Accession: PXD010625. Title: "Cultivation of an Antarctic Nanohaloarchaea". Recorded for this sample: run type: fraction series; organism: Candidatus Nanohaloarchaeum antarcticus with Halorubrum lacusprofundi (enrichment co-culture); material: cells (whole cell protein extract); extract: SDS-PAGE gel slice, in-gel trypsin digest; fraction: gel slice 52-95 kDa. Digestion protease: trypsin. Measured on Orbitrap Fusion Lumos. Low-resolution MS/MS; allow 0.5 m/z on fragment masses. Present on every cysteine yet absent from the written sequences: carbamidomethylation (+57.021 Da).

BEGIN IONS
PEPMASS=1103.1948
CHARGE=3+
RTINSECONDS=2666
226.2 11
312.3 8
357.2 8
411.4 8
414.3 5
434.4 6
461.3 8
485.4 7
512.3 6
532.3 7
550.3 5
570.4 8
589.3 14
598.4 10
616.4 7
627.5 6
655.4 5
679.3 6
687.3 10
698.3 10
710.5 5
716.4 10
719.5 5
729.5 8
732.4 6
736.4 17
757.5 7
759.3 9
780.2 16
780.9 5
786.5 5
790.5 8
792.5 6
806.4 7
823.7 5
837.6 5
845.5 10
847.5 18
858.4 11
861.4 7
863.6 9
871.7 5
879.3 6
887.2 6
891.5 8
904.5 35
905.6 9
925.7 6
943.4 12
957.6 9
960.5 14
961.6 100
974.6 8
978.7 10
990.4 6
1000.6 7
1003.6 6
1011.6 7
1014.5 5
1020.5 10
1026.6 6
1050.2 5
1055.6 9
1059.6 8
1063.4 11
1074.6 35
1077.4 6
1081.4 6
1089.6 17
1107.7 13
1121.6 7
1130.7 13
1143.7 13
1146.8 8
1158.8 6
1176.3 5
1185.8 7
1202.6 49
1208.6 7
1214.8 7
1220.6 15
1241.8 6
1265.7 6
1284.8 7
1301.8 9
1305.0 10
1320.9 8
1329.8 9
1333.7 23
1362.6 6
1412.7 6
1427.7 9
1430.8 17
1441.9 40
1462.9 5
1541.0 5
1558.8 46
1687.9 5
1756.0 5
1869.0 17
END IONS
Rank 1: EVTVTDAFDELVETAEPQMGAIGPAFGADAQK
ID confidence: 99%
Modified residues: none
Monoisotopic mass: 3306.5602 Da
Precursor mass error: +0.7 ppm
Observed mass: 3306.563 Da
Peak labels:
b3-H2O: 312.3
y4: 461.3
b5-H2O: 512.3
y5: 532.3
y6: 589.3
b7-H2O: 698.3
b7: 716.4
y7-NH3: 719.5
y7: 736.4
y16 2+: 780.2
y8-NH3: 790.5
b8-H2O: 845.5
b8: 863.6
y9: 904.5
y9 13C: 905.6
y10-H2O: 943.4
b9-H2O: 960.5
y10: 961.6
y11: 1074.6
b10-H2O: 1089.6
b10: 1107.7
y13: 1202.6
b11: 1220.6
y14: 1333.7
b13-H2O: 1430.8
y16: 1558.8
y17: 1687.9